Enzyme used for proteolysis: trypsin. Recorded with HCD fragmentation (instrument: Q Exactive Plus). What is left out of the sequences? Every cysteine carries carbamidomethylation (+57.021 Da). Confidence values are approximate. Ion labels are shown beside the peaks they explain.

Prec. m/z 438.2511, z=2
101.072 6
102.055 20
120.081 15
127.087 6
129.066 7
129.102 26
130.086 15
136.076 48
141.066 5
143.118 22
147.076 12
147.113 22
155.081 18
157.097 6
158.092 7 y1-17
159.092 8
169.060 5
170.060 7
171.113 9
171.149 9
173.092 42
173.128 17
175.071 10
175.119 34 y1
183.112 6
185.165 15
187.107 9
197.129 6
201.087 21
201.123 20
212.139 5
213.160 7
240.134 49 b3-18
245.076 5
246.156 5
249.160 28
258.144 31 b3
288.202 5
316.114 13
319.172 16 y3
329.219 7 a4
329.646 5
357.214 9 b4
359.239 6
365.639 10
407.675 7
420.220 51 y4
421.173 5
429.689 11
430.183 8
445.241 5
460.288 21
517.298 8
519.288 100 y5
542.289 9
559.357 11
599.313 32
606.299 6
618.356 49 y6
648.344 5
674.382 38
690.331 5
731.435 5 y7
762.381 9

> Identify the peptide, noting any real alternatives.
GSLVVTGSR
Conf.: 99%
Runners-up: none

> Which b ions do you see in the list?
b3 and b4.

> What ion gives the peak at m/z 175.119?
m/z 175.119 corresponds to y1, i.e. the last residue (R), charge 1+.

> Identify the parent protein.
SHSP domain-containing protein (AXG93_4332s1130, A0A176W4U3), residues 227 to 235.